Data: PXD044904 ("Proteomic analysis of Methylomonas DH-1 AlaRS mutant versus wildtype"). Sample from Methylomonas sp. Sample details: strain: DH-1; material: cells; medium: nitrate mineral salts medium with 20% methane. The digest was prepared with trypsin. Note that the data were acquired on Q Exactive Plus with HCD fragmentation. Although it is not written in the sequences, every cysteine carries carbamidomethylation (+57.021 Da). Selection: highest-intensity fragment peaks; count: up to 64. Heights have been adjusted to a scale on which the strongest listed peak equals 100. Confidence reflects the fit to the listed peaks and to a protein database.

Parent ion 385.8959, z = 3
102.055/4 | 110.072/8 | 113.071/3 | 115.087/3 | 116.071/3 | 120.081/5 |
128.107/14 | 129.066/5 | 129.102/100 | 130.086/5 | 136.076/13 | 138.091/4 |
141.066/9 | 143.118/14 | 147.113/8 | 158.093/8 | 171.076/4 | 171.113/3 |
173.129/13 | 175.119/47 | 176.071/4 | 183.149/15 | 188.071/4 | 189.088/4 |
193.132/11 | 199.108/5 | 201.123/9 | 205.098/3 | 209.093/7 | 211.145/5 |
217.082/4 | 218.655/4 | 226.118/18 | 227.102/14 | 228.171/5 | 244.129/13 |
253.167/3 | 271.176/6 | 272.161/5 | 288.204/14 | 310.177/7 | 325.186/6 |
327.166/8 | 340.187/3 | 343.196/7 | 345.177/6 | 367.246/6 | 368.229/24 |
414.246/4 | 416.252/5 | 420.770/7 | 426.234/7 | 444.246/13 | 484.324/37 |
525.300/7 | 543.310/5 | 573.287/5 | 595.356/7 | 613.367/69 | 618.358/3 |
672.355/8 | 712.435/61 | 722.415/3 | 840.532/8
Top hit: VTDKVEVPLR (99%)
Mods: none | Chemical formula: C51H90N14O16 | Calculated mass: 1154.6659 Da | Bond coverage: 8 of 9 | Observed mass: 1154.666 Da | Termini: one end was not made by the enzyme | Order taken from the database: V1-T2
Peak assignments: 102.055 -> imm. E, 158.093 -> y1-NH3, 173.129 -> a2, 175.119 -> y1, 183.149 -> int. PL-CO, 189.088 -> int. TD-CO, 193.132 -> y3++, 201.123 -> b2, 211.145 -> int. PL, 217.082 -> int. TD, 228.171 -> int. KV, 244.129 -> int. DK, 271.176 -> y2-NH3, 272.161 -> b5++, 288.204 -> y2, 327.166 -> int. TDK-H2O, 343.196 -> int. DKV, 345.177 -> int. TDK, 367.246 -> y3-H2O, 368.229 -> y3-NH3, 416.252 -> a4, 420.770 -> y7++, 426.234 -> b4-H2O, 444.246 -> b4, 484.324 -> y4, 525.300 -> b5-H2O, 543.310 -> b5, 595.356 -> y5-H2O, 613.367 -> y5, 672.355 -> b6, 712.435 -> y6, 840.532 -> y7